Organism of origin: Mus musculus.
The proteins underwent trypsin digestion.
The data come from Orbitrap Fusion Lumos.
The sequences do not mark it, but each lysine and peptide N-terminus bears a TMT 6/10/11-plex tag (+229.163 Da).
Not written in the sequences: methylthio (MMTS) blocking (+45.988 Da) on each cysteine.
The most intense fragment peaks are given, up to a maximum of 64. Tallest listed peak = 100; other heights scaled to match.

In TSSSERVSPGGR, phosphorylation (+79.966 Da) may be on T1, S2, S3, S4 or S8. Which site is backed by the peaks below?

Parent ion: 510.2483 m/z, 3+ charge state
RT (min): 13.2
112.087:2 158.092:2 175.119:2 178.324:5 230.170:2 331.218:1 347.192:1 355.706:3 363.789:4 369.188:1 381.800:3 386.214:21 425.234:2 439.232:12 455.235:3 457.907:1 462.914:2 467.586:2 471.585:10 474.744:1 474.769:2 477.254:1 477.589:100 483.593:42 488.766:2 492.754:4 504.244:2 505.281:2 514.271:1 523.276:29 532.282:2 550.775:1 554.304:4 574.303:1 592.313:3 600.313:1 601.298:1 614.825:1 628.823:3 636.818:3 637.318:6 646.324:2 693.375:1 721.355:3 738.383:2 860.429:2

Position of the modification: S8. Written out: TSSSERVS(ph)PGGR. The ion evidence from b6^2 at 439.232, b4 at 592.313 and b5 at 721.355 matches a modified S8 and not a modification on S4. Supporting ion data: b6^2 at 439.232, b4 at 592.313 and b5 at 721.355. Fit: S8, not S3. Judged by b6^2 at 439.232, b4 at 592.313 and b5 at 721.355, the fit is to S8 and not to S2.

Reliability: very high
Annotation:
112.087  imm R-NH3
158.092  y1-NH3
175.119  y1
230.170  tag ion
331.218  b1
355.706  y7-H3PO4^2
369.188  y4-NH3
386.214  y4
439.232  b6^2
455.235  y5-H3PO4
477.589  precursor-H3PO4^3
488.766  b7^2
504.244  precursor-H2O^3
505.281  b3
523.276  b8-H3PO4^2
550.775  y11-H3PO4^2
554.304  y6-H3PO4
574.303  b4-H2O
592.313  b4
600.313  b10-H3PO4^2
628.823  b11-H3PO4^2
721.355  b5
860.429  b6-NH3